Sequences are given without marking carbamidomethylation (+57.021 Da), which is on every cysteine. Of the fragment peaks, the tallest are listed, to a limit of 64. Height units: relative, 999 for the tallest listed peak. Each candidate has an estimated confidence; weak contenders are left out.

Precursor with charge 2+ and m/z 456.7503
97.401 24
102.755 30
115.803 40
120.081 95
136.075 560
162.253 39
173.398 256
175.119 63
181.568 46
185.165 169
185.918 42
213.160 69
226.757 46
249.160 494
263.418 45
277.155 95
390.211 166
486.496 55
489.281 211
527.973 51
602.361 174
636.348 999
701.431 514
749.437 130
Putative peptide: YLFVTNR, 99%
Theoretical neutral mass: 911.4865 Da | Explained intensity: 64% | Bond coverage: 5 of 6 | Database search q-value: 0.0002
Peak assignments:
97.401 24 unassigned
102.755 30 unassigned
115.803 40 unassigned
120.081 95 imm F
136.075 560 imm Y
162.253 39 unassigned
173.398 256 unassigned
175.119 63 y1
181.568 46 unassigned
185.165 169 unassigned
185.918 42 unassigned
213.160 69 unassigned
226.757 46 unassigned
249.160 494 a2
263.418 45 unassigned
277.155 95 b2
390.211 166 y3
486.496 55 unassigned
489.281 211 y4
527.973 51 unassigned
602.361 174 unassigned
636.348 999 y5
701.431 514 unassigned
749.437 130 y6

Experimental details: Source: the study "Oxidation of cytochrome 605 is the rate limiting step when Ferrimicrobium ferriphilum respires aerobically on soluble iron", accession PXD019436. The sample comes from Ferrimicrobium acidiphilum DSM 19497. Conditions of this sample: run type: fraction series; strain: DSM 19497; material: cells; fraction: basic reverse phase fraction 12. The digest was prepared with trypsin. Instrument: Orbitrap Fusion, HCD.